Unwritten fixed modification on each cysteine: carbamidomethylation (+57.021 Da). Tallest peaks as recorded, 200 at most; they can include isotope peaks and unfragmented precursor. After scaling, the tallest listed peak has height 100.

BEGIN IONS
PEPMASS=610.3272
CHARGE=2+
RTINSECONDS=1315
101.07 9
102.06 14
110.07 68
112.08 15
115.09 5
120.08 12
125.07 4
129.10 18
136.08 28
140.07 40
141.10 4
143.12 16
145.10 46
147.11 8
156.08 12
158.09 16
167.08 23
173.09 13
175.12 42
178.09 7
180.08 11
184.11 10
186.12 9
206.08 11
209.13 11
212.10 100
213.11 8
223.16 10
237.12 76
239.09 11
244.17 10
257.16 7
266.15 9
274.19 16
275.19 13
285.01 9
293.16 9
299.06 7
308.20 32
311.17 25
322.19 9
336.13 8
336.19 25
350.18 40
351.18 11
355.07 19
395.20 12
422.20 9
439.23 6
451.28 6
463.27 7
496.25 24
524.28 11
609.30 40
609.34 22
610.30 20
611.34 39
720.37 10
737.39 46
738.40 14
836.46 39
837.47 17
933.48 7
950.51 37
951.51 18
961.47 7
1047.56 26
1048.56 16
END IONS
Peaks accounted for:
175.12 → y1
395.20 → y3
496.25 → y4
737.39 → y6
836.46 → y7
950.51 → y8
1047.56 → y9
524.28 → y9^2
173.09 → b2
158.09 → y1-NH3
720.37 → y6-NH3
933.48 → y8-NH3
145.10 → a2
311.17 → internal-PNV
439.23 → internal-PNVQ
101.07 → Imm-Q
136.08 → Imm-Y
738.40 → y6 isotope
837.47 → y7 isotope
951.51 → y8 isotope
1048.56 → y9 isotope
Peptide call: TAPNVQLTGYR - 99%
Monoisotopic mass: 1218.6357 Da | Backbone bonds with an ion: 7 of 10 | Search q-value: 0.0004 | Source protein: Fibronectin (FN1, Q28377) | Location: 1834-1844 | Organism: Equus caballus | Neutral mass: 1218.640 Da | Specificity: one end was not made by the enzyme

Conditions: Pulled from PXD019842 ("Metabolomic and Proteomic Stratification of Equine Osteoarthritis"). Sample organism: Equus caballus. Conditions of this sample: material: synovial fluid; extract: ProteoMiner depleted. The digestion used trypsin. Source instrument: Q Exactive.